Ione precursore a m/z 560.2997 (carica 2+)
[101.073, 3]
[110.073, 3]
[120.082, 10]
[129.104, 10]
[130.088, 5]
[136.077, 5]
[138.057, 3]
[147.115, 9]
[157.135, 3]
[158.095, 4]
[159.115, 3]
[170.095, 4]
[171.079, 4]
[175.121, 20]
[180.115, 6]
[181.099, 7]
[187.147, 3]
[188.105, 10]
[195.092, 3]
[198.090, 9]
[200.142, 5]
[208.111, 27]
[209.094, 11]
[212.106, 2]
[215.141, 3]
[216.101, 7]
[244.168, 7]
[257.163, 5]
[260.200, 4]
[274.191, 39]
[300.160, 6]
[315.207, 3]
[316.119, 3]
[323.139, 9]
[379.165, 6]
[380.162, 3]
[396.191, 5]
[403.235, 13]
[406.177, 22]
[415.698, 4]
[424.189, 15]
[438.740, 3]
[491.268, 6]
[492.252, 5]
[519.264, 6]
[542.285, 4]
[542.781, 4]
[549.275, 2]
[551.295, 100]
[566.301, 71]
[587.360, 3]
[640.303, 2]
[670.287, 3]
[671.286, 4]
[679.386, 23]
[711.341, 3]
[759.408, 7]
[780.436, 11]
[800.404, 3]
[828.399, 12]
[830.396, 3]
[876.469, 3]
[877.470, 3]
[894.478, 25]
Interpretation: QPNTIYEVR 0.99
Formula: C49H78N14O16
Share of listed intensity explained: 70%
Precursor neutral mass: 1118.585 Da
Labelled peaks: prec-H2O++ 551.295, y4 566.301, y2 274.191, b2-H2O 208.111, y7 894.478, y5 679.386, y1 175.121, b4-NH3 424.189, y3 403.235, b7-H2O 828.399, b2-NH3 209.094, y6 780.436, internal NT-CO 188.105, b3-NH3 323.139, internal NT-H2O 198.090, internal NT 216.101, immonium Y 136.077, internal NTIY 492.252, y2-NH3 257.163, y1-NH3 158.095, y7-H2O++ 438.740, internal TI 215.141, internal TI-CO 187.147, a1 101.073, y7-H2O 876.469, internal PN 212.106, y4-NH3 549.275

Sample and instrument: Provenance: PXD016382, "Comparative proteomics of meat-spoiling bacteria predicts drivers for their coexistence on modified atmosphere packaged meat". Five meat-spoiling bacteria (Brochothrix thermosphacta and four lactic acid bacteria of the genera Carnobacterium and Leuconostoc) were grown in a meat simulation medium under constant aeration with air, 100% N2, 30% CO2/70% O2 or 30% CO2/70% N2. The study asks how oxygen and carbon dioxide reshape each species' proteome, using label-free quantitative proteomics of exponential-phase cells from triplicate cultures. Experimental condition: material: bacterial cells; medium: meat simulation medium; time: exponential growth phase. The protease here was trypsin. Measured on Q Exactive HF-X (HCD).